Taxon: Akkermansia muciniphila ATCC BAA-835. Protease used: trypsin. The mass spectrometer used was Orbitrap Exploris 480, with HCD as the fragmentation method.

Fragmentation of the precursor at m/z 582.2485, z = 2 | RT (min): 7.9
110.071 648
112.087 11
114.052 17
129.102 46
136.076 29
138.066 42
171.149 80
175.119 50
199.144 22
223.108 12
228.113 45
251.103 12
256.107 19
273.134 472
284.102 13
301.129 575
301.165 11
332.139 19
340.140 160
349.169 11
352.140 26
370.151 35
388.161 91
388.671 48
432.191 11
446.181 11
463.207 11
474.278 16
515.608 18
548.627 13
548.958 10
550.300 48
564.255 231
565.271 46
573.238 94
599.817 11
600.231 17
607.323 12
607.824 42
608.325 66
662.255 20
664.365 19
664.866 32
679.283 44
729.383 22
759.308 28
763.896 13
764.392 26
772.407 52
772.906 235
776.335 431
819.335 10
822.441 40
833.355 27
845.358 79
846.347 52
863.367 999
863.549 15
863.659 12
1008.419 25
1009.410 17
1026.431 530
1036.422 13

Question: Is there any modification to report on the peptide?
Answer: Yes, modified as follows: propionamide on C8.

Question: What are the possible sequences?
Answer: HYSPDTNC[Propionamide]R - 90%

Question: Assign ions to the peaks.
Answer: y7+ 863.37; imm(H) 110.07; b2+ 301.13; y8+ 1026.43; a2+ 273.13; y6+ 776.34; y4+ 564.26; prec-H2O++ 573.24; b3+ 388.16; y7-H2O+ 845.36; y7-NH3+ 846.35; y1+ 175.12; y6++ 388.67; y5+ 679.28; b3-H2O+ 370.15; imm(Y) 136.08; y6-NH3+ 759.31; y8-H2O+ 1008.42; y5-NH3+ 662.26; y2-NH3+ 332.14; y8-NH3+ 1009.41; internal-YS-CO 223.11; internal-YS 251.10; y7++ 432.19; y3+ 463.21; y3-NH3+ 446.18; y2+ 349.17; imm(R-NH3) 112.09

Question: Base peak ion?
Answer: m/z 863.367, ion y7+, the last 7 residues (SPDTNCR), charge 1+.